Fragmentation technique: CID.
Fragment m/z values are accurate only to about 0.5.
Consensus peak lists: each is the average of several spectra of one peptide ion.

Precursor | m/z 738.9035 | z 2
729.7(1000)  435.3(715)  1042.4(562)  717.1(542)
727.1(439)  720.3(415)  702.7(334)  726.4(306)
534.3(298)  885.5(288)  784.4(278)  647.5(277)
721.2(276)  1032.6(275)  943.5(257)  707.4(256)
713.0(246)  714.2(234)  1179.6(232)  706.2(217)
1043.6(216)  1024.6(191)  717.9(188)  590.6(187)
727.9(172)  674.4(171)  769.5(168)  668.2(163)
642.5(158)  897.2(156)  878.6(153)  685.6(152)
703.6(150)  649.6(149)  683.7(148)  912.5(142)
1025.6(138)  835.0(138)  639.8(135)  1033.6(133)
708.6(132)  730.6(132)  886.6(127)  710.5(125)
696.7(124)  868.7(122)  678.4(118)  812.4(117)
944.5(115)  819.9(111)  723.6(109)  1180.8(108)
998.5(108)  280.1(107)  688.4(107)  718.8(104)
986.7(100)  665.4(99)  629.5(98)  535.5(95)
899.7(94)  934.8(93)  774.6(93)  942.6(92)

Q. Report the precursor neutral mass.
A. Computed: 1475.792 Da. Method: (m/z − 1.00728) × 2.

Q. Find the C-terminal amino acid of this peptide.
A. Arginine, written R.

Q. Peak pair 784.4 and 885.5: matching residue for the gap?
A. gap=101.1; residue=threonine (T); residue mass=101.0

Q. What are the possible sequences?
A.
1. TPVFFTHLVPYR (very strong, 99%)

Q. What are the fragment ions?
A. 435.3 (y3 +PYR); 534.3 (y4 +V); 647.5 (y5 +L); 784.4 (y6 +H); 885.5 (y7 +T); 1032.6 (y8 +F); 1179.6 (y9 +F); 688.4 (y11^2+ +PV); 943.5 (b8); 280.1 (b3-H2O); 812.4 (b7-H2O); 1024.6 (b9-H2O); 665.4 (a6); 729.7 (prec-H2O^2+); 886.6 (y7 M+1); 944.5 (b8 M+1); 1025.6 (b9-H2O M+1); 1033.6 (y8 M+1)